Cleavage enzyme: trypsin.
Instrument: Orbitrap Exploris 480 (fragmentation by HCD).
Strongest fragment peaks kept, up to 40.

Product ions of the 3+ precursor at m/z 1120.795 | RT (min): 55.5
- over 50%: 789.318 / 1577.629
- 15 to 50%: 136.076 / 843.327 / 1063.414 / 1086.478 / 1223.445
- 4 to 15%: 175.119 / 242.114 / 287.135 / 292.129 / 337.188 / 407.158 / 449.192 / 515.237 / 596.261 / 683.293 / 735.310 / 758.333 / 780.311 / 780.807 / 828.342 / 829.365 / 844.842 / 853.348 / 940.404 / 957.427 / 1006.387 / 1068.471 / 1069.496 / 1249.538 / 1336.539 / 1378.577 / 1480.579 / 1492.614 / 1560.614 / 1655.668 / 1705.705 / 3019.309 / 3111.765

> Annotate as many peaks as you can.
175.119 y1 +R
449.192 y3 +C[+57.0215]N
596.261 y4 +F
683.293 y5 +S
843.327 y6 +C[+57.0215]
1006.387 y7 +Y
1063.414 y8 +G
1223.445 y9 +C[+57.0215]
1336.539 y10 +L
1480.579 y12 +GS
1577.629 y13 +P
789.318 y13^2
1705.705 y14 +Q
853.348 y14^2
515.237 b5
758.333 b7 +QD
829.365 b8 +A
957.427 b9 +Q
1086.478 b10 +E
1249.538 b11 +Y
1378.577 b12 +E
1492.614 b13 +N
1655.668 b14 +Y
1560.614 y13-NH3
780.311 y13-H2O^2
780.807 y13-NH3^2
844.842 y14-NH3^2
940.404 b9-NH3
1068.471 b10-H2O
242.114 int(PGS)
287.135 int(TGQ)
292.129 int(YQ)
407.158 int(YEN)
136.076 imm Y

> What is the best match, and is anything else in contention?
EVTGQQDAQEYENYQPGSLC[+57.0215]GYC[+57.0215]SFC[+57.0215]NR, 99%

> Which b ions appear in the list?
b5, b7, b8, b9, b10, b11, b12, b13 and b14.

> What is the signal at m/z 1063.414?
Peak at m/z 1063.414, assigned y8: the last 8 residues (GYCSFCNR), charge 1+.